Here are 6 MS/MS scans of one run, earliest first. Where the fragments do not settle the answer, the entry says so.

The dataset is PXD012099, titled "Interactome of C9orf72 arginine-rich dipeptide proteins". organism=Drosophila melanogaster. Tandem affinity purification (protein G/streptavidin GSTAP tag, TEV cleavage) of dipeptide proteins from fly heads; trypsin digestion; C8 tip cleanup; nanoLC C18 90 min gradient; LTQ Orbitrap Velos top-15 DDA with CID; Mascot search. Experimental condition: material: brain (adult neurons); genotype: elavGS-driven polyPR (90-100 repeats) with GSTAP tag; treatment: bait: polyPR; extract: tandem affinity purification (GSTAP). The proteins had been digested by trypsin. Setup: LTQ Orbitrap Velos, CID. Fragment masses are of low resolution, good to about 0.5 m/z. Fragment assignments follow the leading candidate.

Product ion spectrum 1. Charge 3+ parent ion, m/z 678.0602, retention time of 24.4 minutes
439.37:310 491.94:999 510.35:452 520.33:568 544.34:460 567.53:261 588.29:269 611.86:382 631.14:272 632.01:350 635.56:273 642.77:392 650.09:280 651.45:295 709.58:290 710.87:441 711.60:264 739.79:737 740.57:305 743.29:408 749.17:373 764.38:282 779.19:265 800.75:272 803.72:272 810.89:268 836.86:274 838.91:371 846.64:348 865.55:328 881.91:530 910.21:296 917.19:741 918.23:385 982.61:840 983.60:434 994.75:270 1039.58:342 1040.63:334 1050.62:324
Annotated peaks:
544.34	y6
982.61	y11
491.94	y11 2+
710.87	y16 2+
810.89	y18 2+
881.91	y20 2+
588.29	y20 3+
917.19	y21 2+
611.86	y21 3+
635.56	y22 3+
1050.62	b12
983.60	y11 iso1
Best hit: [+57.0215]-AAAAAAKPAAAKPAAAKPAAASK
Match probability: 0.15
Competing matches: AAAAAAKPAAAK[+57.0215]PAAAKPAAASK 0.10; AAAAAAK[+57.0215]PAAAKPAAAKPAAASK 0.05; anything else 0.70

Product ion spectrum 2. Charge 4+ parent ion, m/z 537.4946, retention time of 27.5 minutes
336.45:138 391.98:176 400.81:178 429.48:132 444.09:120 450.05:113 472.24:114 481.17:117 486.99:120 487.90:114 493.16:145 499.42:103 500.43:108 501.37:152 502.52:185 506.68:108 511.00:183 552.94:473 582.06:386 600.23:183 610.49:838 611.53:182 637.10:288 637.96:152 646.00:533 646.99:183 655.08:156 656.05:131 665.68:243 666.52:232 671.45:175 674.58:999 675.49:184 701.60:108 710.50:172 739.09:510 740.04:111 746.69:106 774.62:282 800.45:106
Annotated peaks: nothing assigned
Best hit: not identified

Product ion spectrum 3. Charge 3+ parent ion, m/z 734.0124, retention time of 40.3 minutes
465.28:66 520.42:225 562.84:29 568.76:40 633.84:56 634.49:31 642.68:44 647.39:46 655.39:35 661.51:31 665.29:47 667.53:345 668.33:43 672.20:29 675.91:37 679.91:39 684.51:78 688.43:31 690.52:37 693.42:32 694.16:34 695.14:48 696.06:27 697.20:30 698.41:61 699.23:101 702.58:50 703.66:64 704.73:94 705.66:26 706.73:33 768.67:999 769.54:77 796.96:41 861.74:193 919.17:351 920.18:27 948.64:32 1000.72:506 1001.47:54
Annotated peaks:
697.20	y6
633.84	y11 2+
684.51	y12 2+
768.67	y14 2+
861.74	y15 2+
919.17	y16 2+
1000.72	y17 2+
667.53	y17 3+
665.29	b5
699.23	y18-H2O 3+
Best hit: SIYDE[+57.0215]PATANERVQSSGYR
Match probability: 0.35
Competing matches: anything else 0.65

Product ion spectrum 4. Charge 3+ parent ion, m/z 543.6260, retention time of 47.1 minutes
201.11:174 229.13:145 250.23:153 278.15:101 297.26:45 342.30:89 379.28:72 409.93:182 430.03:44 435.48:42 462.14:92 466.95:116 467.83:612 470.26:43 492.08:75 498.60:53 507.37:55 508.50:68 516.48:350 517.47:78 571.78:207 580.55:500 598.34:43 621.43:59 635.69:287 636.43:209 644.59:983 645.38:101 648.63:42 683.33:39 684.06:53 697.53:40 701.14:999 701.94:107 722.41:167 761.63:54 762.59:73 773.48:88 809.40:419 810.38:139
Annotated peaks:
409.93	y6 2+
466.95	y7 2+
516.48	y8 2+
580.55	y9 2+
644.59	y10 2+
430.03	y10 3+
701.14	y11 2+
467.83	y11 3+
229.13	b2
342.30	b3
470.26	b4
598.34	b5
697.53	b6
507.37	y8-H2O 2+
201.11	a2
Best hit: DLLQQVNPPKYE[+57.0215]K
Match probability: 0.60
Competing matches: DLLQQVNPPK[+57.0215]YEK 0.10; anything else 0.30

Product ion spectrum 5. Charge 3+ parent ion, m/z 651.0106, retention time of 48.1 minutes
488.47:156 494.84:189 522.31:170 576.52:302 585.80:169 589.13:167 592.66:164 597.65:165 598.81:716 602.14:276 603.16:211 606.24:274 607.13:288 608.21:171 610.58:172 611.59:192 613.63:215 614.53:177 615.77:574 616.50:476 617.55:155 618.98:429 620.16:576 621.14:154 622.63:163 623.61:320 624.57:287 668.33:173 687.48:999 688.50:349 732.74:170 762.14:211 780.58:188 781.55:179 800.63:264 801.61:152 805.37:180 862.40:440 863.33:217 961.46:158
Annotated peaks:
488.47	y4
616.50	y5
687.48	y6
800.63	y7
598.81	y15 3+
494.84	b8 2+
576.52	b9 2+
668.33	b11 2+
732.74	b12 2+
617.55	y5 iso1
688.50	y6 iso1
801.61	y7 iso1
Best hit: [+57.0215]-TAKKEEEDYIAQTLVR
Match probability: 0.10
Competing matches: TAKKEEED[+57.0215]YIAQTLVR 0.05; TAKKEEE[+57.0215]DYIAQTLVR 0.05; TAKKE[+57.0215]EEDYIAQTLVR 0.05; anything else 0.75

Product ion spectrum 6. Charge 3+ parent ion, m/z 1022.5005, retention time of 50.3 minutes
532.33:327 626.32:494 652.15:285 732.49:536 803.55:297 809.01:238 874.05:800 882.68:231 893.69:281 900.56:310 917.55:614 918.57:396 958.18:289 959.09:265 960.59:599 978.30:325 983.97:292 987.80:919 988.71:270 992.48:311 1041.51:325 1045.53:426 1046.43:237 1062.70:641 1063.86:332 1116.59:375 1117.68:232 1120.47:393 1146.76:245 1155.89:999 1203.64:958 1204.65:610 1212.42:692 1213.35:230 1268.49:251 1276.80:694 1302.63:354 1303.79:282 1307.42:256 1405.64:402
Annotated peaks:
532.33	y5
732.49	y7
803.55	y8
917.55	y9
1045.53	y10
1116.59	y11
1203.64	y12
1302.63	y13
652.15	y13 2+
1062.70	y20 2+
1120.47	y21 2+
1155.89	y22 2+
1212.42	y23 2+
1276.80	y24 2+
1405.64	y26 2+
882.68	b15 2+
1146.76	y22-H2O 2+
809.01	b14-H2O 2+
918.57	y9 iso1
1046.43	y10 iso1
1117.68	y11 iso1
1204.65	y12 iso1
1303.79	y13 iso1
Best hit: [+57.0215]-QAEQELADAHEQLNEVSAQNASISAAKR
Match probability: 0.35
Competing matches: QAE[+57.0215]QELADAHEQLNEVSAQNASISAAKR 0.25; QAEQE[+57.0215]LADAHEQLNEVSAQNASISAAKR 0.10; anything else 0.30